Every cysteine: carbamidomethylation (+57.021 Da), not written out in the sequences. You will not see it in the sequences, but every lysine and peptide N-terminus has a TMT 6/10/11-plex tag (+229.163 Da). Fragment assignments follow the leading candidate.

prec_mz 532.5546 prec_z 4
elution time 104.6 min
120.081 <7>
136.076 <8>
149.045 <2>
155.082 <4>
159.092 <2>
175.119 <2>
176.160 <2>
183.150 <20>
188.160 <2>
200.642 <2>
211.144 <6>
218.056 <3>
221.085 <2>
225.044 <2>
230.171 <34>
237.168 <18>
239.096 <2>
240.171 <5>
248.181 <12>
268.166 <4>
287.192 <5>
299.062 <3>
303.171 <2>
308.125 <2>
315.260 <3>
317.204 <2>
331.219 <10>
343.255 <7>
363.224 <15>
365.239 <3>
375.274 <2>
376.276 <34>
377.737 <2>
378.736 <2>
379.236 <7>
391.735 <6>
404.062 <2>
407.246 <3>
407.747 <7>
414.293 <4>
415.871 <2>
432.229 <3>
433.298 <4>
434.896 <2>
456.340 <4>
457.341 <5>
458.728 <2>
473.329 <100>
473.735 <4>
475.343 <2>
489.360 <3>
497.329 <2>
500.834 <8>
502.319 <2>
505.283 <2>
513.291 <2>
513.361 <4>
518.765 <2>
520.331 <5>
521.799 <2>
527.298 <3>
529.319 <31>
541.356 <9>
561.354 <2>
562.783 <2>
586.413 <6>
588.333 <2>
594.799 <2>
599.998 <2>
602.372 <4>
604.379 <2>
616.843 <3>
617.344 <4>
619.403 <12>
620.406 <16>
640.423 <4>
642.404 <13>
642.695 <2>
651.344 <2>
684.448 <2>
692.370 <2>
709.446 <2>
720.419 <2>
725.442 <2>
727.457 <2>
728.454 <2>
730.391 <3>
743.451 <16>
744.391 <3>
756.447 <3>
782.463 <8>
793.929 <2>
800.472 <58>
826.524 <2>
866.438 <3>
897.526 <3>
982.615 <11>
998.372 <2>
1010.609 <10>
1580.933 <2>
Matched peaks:
- 376.276: y_1
- 433.298: y_2
- 520.331: y_3
- 594.799: y_9++
- 651.344: y_10++
- 744.391: y_12++
- 793.929: y_13++
- 331.219: b_1
- 541.356: b_3
- 640.423: b_4
- 727.457: b_5
- 826.524: b_6
- 502.319: y_3-H2O
- 709.446: b_5-H2O
- 513.361: a_3
- 230.171: intact tag
Candidates, best first:
  TPLVSVLLEGPPHSGK, carrying a calcium ion in place of two protons (+37.947 Da) at an undetermined site, probability 40%
Neutral mass: 2126.189 Da

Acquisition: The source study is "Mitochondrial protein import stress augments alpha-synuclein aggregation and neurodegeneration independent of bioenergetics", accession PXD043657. Taxonomy: Mus musculus. The sample: material: spinal cord, Triton X-100 insoluble fraction; extract: 0.5% Triton X-100 insoluble fraction. Protein digestion was performed with trypsin. Which instrument? Orbitrap Fusion Lumos.